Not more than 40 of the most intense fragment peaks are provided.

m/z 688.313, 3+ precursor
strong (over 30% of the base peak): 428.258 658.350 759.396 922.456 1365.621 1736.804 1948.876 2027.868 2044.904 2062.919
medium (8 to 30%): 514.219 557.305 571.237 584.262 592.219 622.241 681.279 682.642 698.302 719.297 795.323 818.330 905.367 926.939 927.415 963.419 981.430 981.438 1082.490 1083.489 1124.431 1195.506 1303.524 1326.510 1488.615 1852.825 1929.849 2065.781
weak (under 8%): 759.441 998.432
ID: NPDGDKAPWC[+57.0215]YTTEPGVR
Confidence: very high
Mods: carbamidomethylation on C10 | Chemical formula: C89H131N25O30S | Calculated mass: 2061.9214 Da | Matched intensity: 72% | Bond coverage: 9 of 17 | Protein match: Plasminogen (plg, A0A8C9ZS97) | Location: 421-438 | Neutral mass: 2061.917 Da | Order not fixed by the main ion series: P2-D3, G4-A7, P8-W9, P15-R18
What each peak is: 428.258: y(4) | 557.305: y(5) | 571.237: b(10)^2 | 584.262: int. PDGDKA | 658.350: y(6) | 681.279: b(7)-NH3 | 682.642: p-NH3^3 | 698.302: b(7) | 759.396: y(7) | 818.330: b(14)^2 | 922.456: y(8) | 963.419: b(9)-H2O | 981.438: b(9) | 1082.490: y(9) | 1083.489: y(9)+i | 1124.431: b(10)-NH3 | 1365.621: y(11) | 1488.615: b(13)-H2O | 1736.804: y(15) | 1948.876: y(17) | 2062.919: p

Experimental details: Digest: trypsin. These spectra were measured on timsTOF Pro.